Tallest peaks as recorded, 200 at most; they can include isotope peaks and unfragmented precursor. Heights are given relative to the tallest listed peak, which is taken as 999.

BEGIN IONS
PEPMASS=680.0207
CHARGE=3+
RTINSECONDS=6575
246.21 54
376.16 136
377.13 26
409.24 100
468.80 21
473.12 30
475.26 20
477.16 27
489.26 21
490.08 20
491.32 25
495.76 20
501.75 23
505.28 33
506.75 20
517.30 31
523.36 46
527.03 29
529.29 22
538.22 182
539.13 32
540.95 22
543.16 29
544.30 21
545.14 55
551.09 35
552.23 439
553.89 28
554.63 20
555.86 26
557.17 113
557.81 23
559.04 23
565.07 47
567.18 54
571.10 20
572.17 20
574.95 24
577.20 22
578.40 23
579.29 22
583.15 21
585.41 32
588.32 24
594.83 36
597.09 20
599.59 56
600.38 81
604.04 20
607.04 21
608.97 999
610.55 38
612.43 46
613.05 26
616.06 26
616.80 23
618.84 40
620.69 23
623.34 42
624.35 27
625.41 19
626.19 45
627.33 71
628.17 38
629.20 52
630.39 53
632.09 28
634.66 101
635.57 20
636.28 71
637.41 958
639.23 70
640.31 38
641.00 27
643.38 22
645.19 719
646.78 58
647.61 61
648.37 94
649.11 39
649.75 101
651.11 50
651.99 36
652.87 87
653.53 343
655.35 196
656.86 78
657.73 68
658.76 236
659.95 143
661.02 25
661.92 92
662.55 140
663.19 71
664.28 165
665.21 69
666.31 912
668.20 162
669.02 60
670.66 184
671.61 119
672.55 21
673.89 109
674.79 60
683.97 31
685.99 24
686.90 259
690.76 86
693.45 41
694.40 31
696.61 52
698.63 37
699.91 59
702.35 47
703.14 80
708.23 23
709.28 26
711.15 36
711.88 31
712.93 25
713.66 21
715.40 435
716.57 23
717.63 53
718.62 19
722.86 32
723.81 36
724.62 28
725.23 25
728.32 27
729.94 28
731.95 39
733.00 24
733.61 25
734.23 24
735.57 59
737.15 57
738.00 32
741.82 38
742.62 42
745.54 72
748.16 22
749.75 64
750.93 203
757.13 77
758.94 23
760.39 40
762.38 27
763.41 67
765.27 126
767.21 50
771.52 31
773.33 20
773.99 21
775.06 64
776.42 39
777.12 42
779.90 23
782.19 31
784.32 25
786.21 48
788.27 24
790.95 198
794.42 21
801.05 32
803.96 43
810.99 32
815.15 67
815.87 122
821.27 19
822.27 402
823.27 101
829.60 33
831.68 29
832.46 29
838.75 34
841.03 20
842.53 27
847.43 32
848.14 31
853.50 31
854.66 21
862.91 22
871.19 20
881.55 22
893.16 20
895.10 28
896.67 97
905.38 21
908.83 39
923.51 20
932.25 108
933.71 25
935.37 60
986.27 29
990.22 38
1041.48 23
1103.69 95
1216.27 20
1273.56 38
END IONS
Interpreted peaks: 409.24 y3 | 538.22 y4 | 666.31 y6 | 765.27 y7 | 822.27 y8 | 935.37 y9 | 662.55 y12(2+) | 790.95 y15(2+) | 557.17 b3 | 1103.69 b8 | 552.23 b8(2+) | 1273.56 b10 | 637.41 b10(2+) | 686.90 b11(2+) | 750.93 b13(2+) | 815.87 b14(2+) | 896.67 b15(2+) | 932.25 b16(2+) | 608.97 b9(2+) or y5 | 715.40 b5 or b12(2+) | 673.89 precursor-H2O(3+) | 539.13 y4 13C | 823.27 y8 13C
What it could be:
#1 [TMT6plex]-DLVSAC[Carbamidomethyl]DLLGVGAEYAR (prob. 99%)
Modified residues: a TMT 6/10/11-plex tag on the N-terminus and carbamidomethylation on C6; Calculated monoisotopic mass: 2037.0404 Da; Intensity explained: 42%; Bond coverage: 11 of 16; Protein: MAU2 chromatid cohesion factor homolog (Mau2, Q9D2X5); Protein positions: 166-182; Taxon: Mus musculus; Precursor neutral mass: 2037.040 Da; Stretches of unproven order: D1-L2, S4-A5, C6-L8, G12-A13

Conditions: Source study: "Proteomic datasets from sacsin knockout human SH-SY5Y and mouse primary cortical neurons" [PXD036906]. The sample material stems from Mus musculus. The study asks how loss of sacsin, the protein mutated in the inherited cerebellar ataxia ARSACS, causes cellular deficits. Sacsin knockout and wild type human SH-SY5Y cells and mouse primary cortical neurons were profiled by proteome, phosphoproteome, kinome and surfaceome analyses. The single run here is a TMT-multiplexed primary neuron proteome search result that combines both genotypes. The proteins were cleaved with trypsin. Peptide fragmentation: CID. Expect fragment mass errors of up to 0.5 m/z.